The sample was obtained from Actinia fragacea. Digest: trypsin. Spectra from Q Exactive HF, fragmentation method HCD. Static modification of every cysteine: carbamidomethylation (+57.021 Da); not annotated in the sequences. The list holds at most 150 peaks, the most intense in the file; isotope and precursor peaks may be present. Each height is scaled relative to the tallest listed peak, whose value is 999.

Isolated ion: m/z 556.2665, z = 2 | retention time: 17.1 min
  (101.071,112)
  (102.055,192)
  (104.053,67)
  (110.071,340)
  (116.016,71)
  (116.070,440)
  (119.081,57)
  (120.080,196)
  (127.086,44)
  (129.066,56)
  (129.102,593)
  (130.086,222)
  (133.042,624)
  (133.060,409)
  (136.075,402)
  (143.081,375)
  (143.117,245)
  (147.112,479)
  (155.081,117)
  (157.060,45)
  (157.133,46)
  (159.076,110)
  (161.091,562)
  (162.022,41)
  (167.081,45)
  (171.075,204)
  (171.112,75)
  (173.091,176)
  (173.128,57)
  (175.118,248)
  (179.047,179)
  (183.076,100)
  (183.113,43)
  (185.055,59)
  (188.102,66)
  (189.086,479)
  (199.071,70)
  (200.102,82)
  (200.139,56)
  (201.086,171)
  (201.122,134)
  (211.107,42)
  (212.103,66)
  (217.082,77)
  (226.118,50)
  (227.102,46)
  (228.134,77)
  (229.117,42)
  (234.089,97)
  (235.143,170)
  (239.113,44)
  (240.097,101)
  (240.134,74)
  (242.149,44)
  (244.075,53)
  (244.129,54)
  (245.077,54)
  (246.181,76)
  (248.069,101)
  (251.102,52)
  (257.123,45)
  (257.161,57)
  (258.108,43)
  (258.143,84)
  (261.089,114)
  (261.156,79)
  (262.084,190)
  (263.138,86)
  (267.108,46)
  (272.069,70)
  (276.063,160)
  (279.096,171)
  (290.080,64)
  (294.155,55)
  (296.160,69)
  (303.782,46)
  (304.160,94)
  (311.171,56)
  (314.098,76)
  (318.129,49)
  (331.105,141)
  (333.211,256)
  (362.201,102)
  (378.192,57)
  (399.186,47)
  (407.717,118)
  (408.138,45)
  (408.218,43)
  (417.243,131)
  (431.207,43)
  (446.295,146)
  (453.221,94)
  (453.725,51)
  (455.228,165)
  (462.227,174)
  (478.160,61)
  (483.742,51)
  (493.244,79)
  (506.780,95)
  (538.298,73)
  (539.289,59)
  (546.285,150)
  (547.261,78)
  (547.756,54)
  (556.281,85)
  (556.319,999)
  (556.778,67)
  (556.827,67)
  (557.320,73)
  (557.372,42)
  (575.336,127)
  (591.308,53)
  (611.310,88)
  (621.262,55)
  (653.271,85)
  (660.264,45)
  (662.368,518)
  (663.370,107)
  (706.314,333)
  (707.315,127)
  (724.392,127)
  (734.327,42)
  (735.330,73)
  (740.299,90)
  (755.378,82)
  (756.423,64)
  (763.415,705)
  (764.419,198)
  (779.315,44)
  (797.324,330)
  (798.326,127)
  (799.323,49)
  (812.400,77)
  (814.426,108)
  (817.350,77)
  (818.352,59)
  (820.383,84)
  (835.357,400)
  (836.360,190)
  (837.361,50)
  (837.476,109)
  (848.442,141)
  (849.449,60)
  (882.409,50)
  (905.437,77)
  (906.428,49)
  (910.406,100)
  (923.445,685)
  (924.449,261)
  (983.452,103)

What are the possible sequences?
{"STCTSELSVK": "99%"}

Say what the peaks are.
* 763.42 = y7
* 923.45 = y8
* 133.04 = Imm-C(cam)
* 129.10 = y1-H2O
* 161.09 = a2
* 662.37 = y6
* 189.09 = b2
* 147.11 = y1
* 924.45 = y8 M+1
* 333.21 = y3
* 130.09 = y1-NH3
* 171.08 = b2-H2O
* 764.42 = y7 M+1
* 102.06 = Imm-E
* 462.23 = y8²⁺
* 446.30 = y4
* 331.11 = b3-H2O
* 575.34 = y5
* 663.37 = y6 M+1
* 453.22 = y8-H2O²⁺
* 547.26 = parent-H2O²⁺
* 905.44 = y8-H2O
* 246.18 = y2
* 478.16 = internal-CTSE
* 453.73 = y8-H2O²⁺ M+1
* 318.13 = internal-TSE
* 779.32 = b7

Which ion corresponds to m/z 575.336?
Assignment for m/z 575.336: y5, i.e. the last 5 residues (ELSVK), charge 1+.

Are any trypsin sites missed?
No.

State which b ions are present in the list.
b2 and b7.

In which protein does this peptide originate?
Titin-like isoform X3 (LOC116288075, A0A6P8HDK5, Actinia tenebrosa), residues 5116 to 5125.